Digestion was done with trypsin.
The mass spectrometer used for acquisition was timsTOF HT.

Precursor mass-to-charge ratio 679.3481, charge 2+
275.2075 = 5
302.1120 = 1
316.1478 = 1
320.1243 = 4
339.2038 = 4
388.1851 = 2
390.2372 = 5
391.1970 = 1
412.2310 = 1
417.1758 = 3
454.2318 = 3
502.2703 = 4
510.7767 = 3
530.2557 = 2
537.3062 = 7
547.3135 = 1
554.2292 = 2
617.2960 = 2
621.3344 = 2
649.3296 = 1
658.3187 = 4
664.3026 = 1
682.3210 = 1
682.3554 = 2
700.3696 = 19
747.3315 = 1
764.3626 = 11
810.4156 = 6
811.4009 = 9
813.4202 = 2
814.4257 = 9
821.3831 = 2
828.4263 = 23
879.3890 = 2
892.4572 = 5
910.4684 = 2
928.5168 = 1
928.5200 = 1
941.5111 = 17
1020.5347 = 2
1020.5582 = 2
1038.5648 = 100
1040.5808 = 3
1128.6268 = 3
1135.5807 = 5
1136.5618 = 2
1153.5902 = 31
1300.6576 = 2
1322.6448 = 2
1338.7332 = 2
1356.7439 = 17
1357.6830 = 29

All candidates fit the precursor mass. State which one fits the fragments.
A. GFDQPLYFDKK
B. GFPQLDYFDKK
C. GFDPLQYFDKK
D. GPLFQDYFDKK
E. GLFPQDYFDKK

C fits best.

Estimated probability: 99%
Fragment matches:
mz,ion
275.2075,y2
390.2372,y3
537.3062,y4
700.3696,y5
828.4263,y6
941.5111,y7
1038.5648,y8
1153.5902,y9
1300.6576,y10
320.1243,b3
417.1758,b4
530.2557,b5
658.3187,b6
821.3831,b7
682.3554,y5-H2O
810.4156,y6-H2O
811.4009,y6-NH3
1020.5582,y8-H2O
510.7767,y8-H2O(2+)
1135.5807,y9-H2O
1136.5618,y9-NH3
302.1120,b3-H2O
502.2703,a5
1357.6830,precursor
339.2038,int(PLQ)
391.1970,int(FDK)
454.2318,int(DPLQ)
554.2292,int(QYFD)
764.3626,int(PLQYFD)